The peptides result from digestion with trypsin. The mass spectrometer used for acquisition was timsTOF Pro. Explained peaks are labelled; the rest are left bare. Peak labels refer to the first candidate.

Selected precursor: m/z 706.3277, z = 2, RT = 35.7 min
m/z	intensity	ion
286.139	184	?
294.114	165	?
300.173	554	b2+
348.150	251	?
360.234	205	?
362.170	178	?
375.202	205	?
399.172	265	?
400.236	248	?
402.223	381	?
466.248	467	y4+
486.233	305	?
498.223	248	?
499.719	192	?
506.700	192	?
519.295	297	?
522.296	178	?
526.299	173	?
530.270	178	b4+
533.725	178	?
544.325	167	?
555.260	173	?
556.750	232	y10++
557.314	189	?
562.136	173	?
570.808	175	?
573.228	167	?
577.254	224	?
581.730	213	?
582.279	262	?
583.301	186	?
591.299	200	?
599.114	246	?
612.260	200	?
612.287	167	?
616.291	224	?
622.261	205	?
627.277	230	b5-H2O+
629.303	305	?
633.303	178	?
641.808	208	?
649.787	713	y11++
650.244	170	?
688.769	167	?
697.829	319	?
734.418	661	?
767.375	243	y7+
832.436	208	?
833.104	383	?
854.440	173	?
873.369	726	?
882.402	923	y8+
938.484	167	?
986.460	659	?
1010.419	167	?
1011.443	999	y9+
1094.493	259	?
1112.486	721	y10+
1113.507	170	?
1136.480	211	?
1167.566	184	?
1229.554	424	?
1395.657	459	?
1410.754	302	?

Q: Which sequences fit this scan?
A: LWTEDSVDFSGR, probability 0.99